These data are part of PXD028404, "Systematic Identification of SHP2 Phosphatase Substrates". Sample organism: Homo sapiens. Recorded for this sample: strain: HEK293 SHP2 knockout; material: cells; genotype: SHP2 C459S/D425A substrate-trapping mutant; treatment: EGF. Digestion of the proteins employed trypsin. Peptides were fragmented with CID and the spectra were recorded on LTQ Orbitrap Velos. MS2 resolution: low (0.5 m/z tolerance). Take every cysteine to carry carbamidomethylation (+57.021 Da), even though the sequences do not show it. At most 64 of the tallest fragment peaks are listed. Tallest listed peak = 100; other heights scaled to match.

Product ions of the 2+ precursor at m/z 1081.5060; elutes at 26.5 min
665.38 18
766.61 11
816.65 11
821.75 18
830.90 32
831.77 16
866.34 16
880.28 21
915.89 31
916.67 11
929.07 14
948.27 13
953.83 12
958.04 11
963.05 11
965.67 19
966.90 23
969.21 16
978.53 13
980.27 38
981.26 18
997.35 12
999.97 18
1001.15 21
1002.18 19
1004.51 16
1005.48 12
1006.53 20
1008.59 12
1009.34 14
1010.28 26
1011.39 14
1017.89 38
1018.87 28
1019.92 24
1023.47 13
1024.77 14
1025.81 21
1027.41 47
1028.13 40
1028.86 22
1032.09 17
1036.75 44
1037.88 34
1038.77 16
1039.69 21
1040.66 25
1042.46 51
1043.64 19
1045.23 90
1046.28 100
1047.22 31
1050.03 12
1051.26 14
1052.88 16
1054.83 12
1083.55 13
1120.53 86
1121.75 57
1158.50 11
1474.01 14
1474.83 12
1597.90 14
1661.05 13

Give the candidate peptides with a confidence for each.
1. AGQGHDVLRADSHEGEVAEGK, probable, 90%

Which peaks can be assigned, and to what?
665.38 → b7
980.27 → b19++
1008.59 → b20++ or y19-H2O++
1017.89 → y19++
1042.46 → y10
1043.64 → y10 13C
1046.28 → y20++
1120.53 → b11